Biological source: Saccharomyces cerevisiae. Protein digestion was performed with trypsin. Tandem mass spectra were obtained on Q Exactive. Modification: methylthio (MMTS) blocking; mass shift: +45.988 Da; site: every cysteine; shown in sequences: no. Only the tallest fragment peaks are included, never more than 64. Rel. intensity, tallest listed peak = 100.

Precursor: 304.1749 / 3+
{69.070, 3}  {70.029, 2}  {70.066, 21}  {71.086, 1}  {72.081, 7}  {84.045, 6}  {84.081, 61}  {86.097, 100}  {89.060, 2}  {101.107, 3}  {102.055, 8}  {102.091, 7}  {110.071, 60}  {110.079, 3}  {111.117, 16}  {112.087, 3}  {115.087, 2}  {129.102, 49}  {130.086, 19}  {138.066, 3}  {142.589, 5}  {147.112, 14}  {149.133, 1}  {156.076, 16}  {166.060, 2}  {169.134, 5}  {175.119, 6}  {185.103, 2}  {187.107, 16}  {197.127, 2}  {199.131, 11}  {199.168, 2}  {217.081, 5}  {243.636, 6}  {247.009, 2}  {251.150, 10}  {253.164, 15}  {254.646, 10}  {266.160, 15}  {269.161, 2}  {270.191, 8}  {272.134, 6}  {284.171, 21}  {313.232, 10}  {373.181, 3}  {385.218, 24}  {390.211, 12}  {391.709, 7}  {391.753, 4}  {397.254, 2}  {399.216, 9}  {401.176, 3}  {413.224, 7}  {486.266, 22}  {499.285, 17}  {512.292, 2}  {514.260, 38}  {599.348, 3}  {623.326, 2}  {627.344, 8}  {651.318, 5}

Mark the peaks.
147.11 -> y1 | 284.17 -> y2 | 142.59 -> y2^2+ | 397.25 -> y3 | 199.13 -> y3^2+ | 399.22 -> y6^2+ | 270.19 -> b2 | 385.22 -> b3 | 514.26 -> b4 | 627.34 -> b5 | 129.10 -> y1-H2O | 130.09 -> y1-NH3 | 266.16 -> y2-H2O | 254.65 -> y4-H2O^2+ | 390.21 -> y6-H2O^2+ | 253.16 -> b2-NH3 | 486.27 -> a4 | 599.35 -> a5 | 251.15 -> int LH | 272.13 -> int RD | 401.18 -> int RDE | 84.05 -> immonium E-H2O | 84.08 -> immonium K-NH3 | 86.10 -> immonium L/I | 101.11 -> immonium K | 102.06 -> immonium E | 110.07 -> immonium H | 112.09 -> immonium R-NH3

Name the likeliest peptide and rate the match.
LRDELHK (near certain, 99%)

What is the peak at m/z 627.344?
Peak m/z 627.344 -> b5: the first 5 residues (LRDEL), charge 1+.